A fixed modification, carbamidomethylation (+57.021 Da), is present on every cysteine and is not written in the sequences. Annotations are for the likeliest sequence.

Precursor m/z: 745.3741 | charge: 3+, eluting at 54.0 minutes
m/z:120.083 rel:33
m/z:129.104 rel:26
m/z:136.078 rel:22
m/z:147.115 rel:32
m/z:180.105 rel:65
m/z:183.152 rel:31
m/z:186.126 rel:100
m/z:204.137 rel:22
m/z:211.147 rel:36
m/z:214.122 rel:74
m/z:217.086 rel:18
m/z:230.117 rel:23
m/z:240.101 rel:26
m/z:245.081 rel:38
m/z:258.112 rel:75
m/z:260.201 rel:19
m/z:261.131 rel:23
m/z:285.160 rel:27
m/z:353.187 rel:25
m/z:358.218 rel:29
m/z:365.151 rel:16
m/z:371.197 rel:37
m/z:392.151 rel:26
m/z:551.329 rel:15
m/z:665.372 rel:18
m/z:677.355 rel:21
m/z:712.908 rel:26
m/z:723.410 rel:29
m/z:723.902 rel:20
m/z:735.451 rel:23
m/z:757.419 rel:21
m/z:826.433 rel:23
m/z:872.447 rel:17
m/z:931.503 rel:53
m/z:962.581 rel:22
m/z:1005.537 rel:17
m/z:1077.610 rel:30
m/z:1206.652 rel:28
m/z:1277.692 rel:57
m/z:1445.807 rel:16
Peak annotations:
245.081	b(2)
120.083	imm F
392.151	b(3)
665.372	y(5)
217.086	a(2)
872.447	y(15)(2+)
Candidates:
#1 DEFVVVGHQESDNLTLFER: 0.60
Neutral mass: 2233.100 Da

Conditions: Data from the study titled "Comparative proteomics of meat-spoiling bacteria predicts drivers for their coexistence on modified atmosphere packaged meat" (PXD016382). Experimental condition: material: bacterial cells; medium: meat simulation medium; time: exponential growth phase. Digestion protease: trypsin. Fragmentation: HCD; instrument: Q Exactive HF-X.